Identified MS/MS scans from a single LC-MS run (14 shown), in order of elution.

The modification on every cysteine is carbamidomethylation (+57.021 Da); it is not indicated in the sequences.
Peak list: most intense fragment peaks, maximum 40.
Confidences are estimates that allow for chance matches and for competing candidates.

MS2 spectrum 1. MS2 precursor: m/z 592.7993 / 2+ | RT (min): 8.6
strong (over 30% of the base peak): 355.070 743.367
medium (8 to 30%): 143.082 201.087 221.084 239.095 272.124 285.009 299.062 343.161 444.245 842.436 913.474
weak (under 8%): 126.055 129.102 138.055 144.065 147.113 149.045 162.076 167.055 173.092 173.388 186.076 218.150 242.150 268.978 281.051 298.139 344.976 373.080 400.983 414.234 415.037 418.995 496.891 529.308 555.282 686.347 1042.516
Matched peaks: 147.113 y1 | 218.150 y2 | 444.245 y4 | 686.347 y6 | 743.367 y7 | 842.436 y8 | 913.474 y9 | 1042.516 y10 | 143.082 b2 | 272.124 b3 | 343.161 b4 | 129.102 y1-H2O | 555.282 y5-NH3 | 298.139 internal-PEA
Top hit: AAEAVGNQPEAK [99%]

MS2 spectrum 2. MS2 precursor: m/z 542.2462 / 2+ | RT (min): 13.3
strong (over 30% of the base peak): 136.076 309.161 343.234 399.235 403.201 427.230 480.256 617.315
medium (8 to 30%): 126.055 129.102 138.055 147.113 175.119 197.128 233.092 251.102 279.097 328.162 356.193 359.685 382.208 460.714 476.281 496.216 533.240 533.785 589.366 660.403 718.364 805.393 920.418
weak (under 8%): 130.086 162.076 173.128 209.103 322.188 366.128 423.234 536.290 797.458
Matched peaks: 175.119 y1 | 322.188 y2 | 423.234 y3 | 480.256 y4 | 617.315 y5 | 309.161 y5++ | 718.364 y6 | 359.685 y6++ | 805.393 y7 | 403.201 y7++ | 920.418 y8 | 460.714 y8++ | 279.097 b2 | 366.128 b3 | 251.102 a2 | 533.240 precursor-H2O++ | 136.076 imm. Y
Top hit: YDSTHGTFR [99%]

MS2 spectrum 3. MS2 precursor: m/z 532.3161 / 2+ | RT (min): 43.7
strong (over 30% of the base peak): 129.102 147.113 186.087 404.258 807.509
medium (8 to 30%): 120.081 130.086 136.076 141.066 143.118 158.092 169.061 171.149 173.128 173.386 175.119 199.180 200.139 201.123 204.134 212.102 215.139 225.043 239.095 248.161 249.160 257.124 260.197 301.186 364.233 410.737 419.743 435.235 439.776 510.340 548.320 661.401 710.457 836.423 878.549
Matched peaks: 147.113 y1 | 260.197 y2 | 510.340 y4 | 710.457 y6 | 807.509 y7 | 404.258 y7++ | 878.549 y8 | 439.776 y8++ | 186.087 b2 | 257.124 b3 | 129.102 y1-H2O | 130.086 y1-NH3 | 169.061 b2-NH3 | 158.092 a2 | 173.128 internal-SL-CO | 201.123 internal-SL | 364.233 internal-LHI | 435.235 internal-PSLH | 548.320 internal-PSLHI | 661.401 internal-PSLHII
Top hit: ANAPSLHIIK [99%]

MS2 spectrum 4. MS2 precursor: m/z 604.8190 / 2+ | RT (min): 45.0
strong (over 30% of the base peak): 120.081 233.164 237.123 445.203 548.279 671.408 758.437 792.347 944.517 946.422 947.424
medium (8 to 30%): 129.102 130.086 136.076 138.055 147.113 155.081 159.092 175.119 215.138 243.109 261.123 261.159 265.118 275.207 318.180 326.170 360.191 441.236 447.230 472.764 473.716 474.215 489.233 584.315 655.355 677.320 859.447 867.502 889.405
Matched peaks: 147.113 y1 | 275.207 y2 | 671.408 y6 | 758.437 y7 | 944.517 y8 | 472.764 y8++ | 265.118 b2 | 129.102 y1-H2O | 130.086 y1-NH3 | 237.123 a2 | 136.076 imm. Y | 159.092 imm. W
Top hit: TYWSPEAVKK [99%]

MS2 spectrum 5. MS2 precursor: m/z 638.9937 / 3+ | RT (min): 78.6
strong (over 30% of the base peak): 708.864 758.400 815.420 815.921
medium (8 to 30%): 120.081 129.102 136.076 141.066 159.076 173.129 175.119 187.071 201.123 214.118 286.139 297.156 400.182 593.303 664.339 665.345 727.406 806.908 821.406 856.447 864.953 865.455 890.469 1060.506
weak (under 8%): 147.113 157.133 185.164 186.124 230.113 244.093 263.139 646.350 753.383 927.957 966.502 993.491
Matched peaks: 175.119 y1 | 593.303 y5 | 297.156 y5++ | 664.339 y6 | 1060.506 y10 | 665.345 y12++ | 708.864 y13++ | 758.400 y14++ | 815.420 y15++ | 864.953 y16++ | 187.071 b2 | 286.139 b3 | 400.182 b4 | 806.908 y15-NH3++ | 856.447 y16-NH3++ | 159.076 a2 | 173.129 internal-SL-CO | 186.124 internal-VN-CO | 201.123 internal-SL | 214.118 internal-VN | 136.076 imm. Y | 815.921 y15++ iso1 | 865.455 y16++ iso1
Top hit: ADVNVSLRPSPDAPYGTR [99%]

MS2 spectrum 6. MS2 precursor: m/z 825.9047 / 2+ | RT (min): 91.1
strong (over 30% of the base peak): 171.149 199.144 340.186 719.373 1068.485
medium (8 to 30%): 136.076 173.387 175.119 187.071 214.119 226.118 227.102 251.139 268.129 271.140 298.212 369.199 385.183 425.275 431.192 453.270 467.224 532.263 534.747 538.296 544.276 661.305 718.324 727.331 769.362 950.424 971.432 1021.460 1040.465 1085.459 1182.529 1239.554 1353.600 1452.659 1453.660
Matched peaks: 175.119 y1 | 369.199 y3 | 532.263 y4 | 661.305 y5 | 971.432 y7 | 1068.485 y8 | 534.747 y8++ | 1182.529 y9 | 1239.554 y10 | 1353.600 y11 | 1452.659 y12 | 199.144 b2 | 298.212 b3 | 718.324 y12-NH3++ | 171.149 a2 | 214.119 internal-VN | 271.140 internal-VNG | 385.183 internal-VNGN | 136.076 imm. Y | 1453.660 y12 iso1
Top hit: VVVNGNPFYEYGHR [99%]

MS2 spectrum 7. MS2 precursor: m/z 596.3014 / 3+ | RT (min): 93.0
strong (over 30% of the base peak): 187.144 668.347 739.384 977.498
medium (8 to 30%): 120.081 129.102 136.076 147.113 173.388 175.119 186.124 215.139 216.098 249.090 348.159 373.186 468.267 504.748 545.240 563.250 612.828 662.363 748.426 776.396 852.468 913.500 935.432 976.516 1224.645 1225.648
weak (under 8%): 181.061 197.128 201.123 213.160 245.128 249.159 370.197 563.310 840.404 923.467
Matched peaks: 175.119 y1 | 468.267 y4 | 668.347 y6 | 739.384 y7 | 370.197 y7++ | 852.468 y8 | 1224.645 y11 | 612.828 y11++ | 662.363 y12++ | 216.098 b2 | 563.250 b5 | 935.432 b8 | 545.240 b5-H2O | 197.128 internal-VP | 245.128 internal-PF | 249.090 internal-TM[Oxidation] | 348.159 internal-TM[Oxidation]V | 373.186 internal-PFQ | 120.081 imm. F | 1225.648 y11 iso1
Top hit: SQTM[Oxidation]VPFQIAAEGVHR [99%]

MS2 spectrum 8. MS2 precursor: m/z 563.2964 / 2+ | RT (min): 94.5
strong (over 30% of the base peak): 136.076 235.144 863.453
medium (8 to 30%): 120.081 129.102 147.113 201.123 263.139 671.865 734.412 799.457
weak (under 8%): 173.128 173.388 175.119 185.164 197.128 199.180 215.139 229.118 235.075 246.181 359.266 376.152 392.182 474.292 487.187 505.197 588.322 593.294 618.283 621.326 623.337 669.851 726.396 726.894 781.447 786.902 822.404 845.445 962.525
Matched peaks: 147.113 y1 | 246.181 y2 | 359.266 y3 | 474.292 y4 | 621.326 y5 | 734.412 y6 | 863.453 y7 | 962.525 y8 | 263.139 b2 | 392.182 b3 | 129.102 y1-H2O | 799.457 y7-CH4SO | 845.445 y7-H2O | 235.144 a2 | 201.123 internal-VE-CO | 229.118 internal-VE | 376.152 internal-IM[Oxidation]D | 505.197 internal-EIM[Oxidation]D | 136.076 imm. Y
Top hit: YVEIM[Oxidation]DIVK [99%]

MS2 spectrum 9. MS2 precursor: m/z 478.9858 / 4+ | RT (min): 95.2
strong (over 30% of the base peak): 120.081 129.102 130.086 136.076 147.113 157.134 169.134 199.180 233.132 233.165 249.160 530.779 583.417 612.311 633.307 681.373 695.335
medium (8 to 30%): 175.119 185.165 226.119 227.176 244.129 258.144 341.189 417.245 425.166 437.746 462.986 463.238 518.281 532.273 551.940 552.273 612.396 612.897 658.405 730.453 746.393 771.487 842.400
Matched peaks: 147.113 y1 | 518.281 y4 | 633.307 y5 | 746.393 y6 | 437.746 y7++ | 530.779 y9++ | 612.311 y10++ | 129.102 y1-H2O | 130.086 y1-NH3 | 258.144 y2-H2O | 233.132 a2 | 462.986 precursor-CH4SO++++ | 136.076 imm. Y | 463.238 precursor-CH4SO++++ iso1
Top hit: M[Oxidation]IDADKYADKIDELEK [90%]

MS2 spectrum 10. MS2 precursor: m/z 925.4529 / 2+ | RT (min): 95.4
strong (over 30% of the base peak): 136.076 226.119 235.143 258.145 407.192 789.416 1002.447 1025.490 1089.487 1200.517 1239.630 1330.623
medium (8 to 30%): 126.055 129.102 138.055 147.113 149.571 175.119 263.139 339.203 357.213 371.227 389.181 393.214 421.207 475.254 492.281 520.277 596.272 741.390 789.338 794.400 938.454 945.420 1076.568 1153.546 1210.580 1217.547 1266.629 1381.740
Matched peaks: 147.113 y1 | 596.272 y5 | 945.420 y8 | 1002.447 y9 | 1089.487 y10 | 1217.547 y11 | 1330.623 y12 | 794.400 y15++ | 263.139 b2 | 407.192 b4 | 520.277 b5 | 129.102 y1-H2O | 938.454 y9-CH4SO | 1025.490 y10-CH4SO | 1153.546 y11-CH4SO | 1200.517 y11-NH3 | 1266.629 y12-CH4SO | 389.181 b4-H2O | 235.143 a2 | 492.281 a5 | 258.145 internal-SGI | 371.227 internal-SGIL | 421.207 internal-YSGI | 136.076 imm. Y
Top hit: VYSGILQSGSYVM[Oxidation]NTSK [99%]

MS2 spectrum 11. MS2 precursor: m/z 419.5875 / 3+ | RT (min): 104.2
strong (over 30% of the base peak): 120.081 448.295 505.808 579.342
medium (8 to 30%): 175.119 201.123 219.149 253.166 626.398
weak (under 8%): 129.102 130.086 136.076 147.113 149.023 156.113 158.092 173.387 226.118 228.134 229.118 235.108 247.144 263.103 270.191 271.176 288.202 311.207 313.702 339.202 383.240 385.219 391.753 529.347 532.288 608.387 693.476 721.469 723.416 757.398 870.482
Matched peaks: 175.119 y1 | 288.202 y2 | 529.347 y5 | 626.398 y6 | 313.702 y6++ | 391.753 y7++ | 448.295 y8++ | 505.808 y9++ | 579.342 y10++ | 247.144 b2 | 158.092 y1-NH3 | 270.191 y2-H2O | 271.176 y2-NH3 | 383.240 y7-NH3++ | 219.149 a2 | 201.123 internal-DL-CO | 226.118 internal-PGA | 229.118 internal-DL | 235.108 internal-FD-CO | 263.103 internal-FD | 339.202 internal-PGAI | 385.219 internal-DLR | 532.288 internal-FDLR | 120.081 imm. F
Top hit: VFDLRPGAIIR [99%]

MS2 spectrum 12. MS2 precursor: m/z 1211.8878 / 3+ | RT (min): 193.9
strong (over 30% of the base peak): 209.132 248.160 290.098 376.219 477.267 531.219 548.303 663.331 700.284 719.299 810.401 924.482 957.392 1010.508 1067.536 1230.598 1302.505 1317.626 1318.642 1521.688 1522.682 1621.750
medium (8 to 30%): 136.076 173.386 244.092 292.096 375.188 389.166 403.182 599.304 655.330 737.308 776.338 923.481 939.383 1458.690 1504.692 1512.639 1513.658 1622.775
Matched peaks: 248.160 y2 | 376.219 y3 | 477.267 y4 | 548.303 y5 | 663.331 y6 | 810.401 y7 | 923.481 y8 | 1010.508 y9 | 1067.536 y10 | 1230.598 y11 | 1317.626 y12 | 1521.688 y14 | 737.308 b7 | 957.392 b9 | 1302.505 b12 | 1512.639 b14 | 719.299 b7-H2O | 939.383 b9-H2O | 244.092 internal-NE | 290.098 internal-SSD | 292.096 internal-GM[Oxidation]S | 389.166 internal-VSSD | 403.182 internal-SSDI | 599.304 internal-PIVSSD | 136.076 imm. Y | 1522.682 y14 iso1
Top hit: AATNESYGYTEDPIVSSDIVGM[Oxidation]SYGSLFDATQTK [90%]

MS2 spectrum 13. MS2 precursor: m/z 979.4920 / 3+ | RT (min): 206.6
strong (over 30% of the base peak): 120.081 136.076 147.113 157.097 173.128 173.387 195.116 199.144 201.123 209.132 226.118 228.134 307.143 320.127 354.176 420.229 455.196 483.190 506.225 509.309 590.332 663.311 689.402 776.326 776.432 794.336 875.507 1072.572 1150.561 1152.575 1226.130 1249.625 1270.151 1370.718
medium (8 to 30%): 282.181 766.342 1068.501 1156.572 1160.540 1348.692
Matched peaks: 147.113 y1 | 307.143 y2 | 420.229 y3 | 590.332 y5 | 689.402 y6 | 776.432 y7 | 875.507 y8 | 1150.561 y10 | 1249.625 y11 | 1348.692 y12 | 320.127 b3 | 483.190 b4 | 794.336 b7 | 776.326 b7-H2O | 455.196 a4 | 766.342 a7 | 157.097 internal-VG | 173.128 internal-TV-CO | 199.144 internal-VV | 201.123 internal-TV | 509.309 internal-PIGQL | 136.076 imm. Y
Top hit: ATM[Oxidation]YPDVPIGQLGQTVVCDVSVGLICK [99%]

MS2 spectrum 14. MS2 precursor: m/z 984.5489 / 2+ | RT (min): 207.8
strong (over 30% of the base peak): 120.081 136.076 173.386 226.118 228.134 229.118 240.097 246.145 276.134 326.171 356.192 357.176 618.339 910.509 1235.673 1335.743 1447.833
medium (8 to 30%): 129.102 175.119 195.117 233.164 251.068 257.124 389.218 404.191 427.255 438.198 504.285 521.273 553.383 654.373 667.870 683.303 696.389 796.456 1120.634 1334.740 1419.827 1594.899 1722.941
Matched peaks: 246.145 y2 | 521.273 y4 | 553.383 b5 | 796.456 b7 | 910.509 b8 | 504.285 b9++ | 1120.634 b10 | 1235.673 b11 | 618.339 b11++ | 1334.740 b12 | 667.870 b12++ | 1447.833 b13 | 1594.899 b14 | 1722.941 b15 | 228.134 y2-H2O | 229.118 y2-NH3 | 356.192 y3-H2O | 357.176 y3-NH3 | 1419.827 a13 | 257.124 internal-QQ | 276.134 internal-FQ | 326.171 internal-PLD | 389.218 internal-LFQ | 404.191 internal-FQQ | 120.081 imm. F | 1335.743 b12 iso1
Top hit: RLALVNENPLDVLFQQV [99%]

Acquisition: Recorded for this sample: organism: human gut microbiota; material: fecal microbes (stool). The protease here was trypsin. Data were collected with HCD fragmentation on Orbitrap Fusion.